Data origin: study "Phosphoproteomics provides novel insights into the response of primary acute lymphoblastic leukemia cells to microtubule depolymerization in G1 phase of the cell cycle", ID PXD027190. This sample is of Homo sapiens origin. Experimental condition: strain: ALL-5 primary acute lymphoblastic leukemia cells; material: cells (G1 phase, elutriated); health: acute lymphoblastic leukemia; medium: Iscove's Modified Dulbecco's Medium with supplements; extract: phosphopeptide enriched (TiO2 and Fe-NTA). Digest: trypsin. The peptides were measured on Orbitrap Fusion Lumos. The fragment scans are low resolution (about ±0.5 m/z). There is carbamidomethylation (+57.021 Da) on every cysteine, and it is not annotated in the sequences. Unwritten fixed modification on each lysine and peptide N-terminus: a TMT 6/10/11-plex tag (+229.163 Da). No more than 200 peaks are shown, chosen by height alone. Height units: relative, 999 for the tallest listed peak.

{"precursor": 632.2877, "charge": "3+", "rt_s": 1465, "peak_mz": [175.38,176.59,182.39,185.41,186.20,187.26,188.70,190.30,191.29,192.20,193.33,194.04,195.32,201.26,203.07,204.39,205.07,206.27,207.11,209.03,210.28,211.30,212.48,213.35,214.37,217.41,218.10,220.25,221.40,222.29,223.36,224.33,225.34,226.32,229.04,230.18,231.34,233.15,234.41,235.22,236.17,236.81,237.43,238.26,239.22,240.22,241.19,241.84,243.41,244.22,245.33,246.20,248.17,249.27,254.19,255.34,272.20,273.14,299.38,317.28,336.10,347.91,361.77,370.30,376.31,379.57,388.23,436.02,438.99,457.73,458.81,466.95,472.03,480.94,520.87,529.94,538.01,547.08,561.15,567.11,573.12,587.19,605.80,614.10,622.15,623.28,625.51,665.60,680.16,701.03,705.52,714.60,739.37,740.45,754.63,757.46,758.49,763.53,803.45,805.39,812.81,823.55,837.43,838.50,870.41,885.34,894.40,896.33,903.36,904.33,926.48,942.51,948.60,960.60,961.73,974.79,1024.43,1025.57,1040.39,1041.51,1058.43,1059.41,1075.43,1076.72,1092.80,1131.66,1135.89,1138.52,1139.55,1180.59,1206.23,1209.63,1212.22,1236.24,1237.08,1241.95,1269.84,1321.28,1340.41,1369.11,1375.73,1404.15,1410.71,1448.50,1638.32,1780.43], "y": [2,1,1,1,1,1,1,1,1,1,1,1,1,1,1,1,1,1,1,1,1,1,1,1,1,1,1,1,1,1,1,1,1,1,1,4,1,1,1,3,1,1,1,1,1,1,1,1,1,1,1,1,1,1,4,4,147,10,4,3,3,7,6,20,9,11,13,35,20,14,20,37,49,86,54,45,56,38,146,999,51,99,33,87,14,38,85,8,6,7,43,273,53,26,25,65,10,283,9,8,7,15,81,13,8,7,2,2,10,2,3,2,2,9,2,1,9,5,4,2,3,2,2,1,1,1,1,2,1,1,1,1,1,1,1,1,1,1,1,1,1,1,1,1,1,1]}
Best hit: SAPAS(+79.97)PTHPGLMS(+79.97)PR
Probability correct: 90%
Could also be: S(+79.97)APASPTHPGLMS(+79.97)PR, probability 10%
Modifications: phosphorylation on S5 and phosphorylation on S13
Chemical formula: C72[13C]4H126N21[15N]O28P2S
Calculated mass: 1893.8412 Da
Explained intensity: 34%
Bonds covered: 4 of 14
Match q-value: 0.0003
Protein match: Forkhead box protein K1 (FOXK1, P85037)
Residues: 416-430
Neutral mass: 1893.841 Da
Residues the ladder does not order: S1-A2, P3-S5, P6-H8, P9-S13, P14-R15
Marked peaks (top candidate): 272.20: y2, 837.43: y7, 587.19: y10^2+, 754.63: y13^2+, 472.03: y4-H3PO4, 739.37: y7-H3PO4, 538.01: y10-H3PO4^2+, 625.51: b5-H3PO4, 480.94: b8-H3PO4^2+, 520.87: b8-H2O^2+, 614.10: b11-H3PO4^2+, 763.53: b13-H3PO4^2+, 838.50: y7 M+1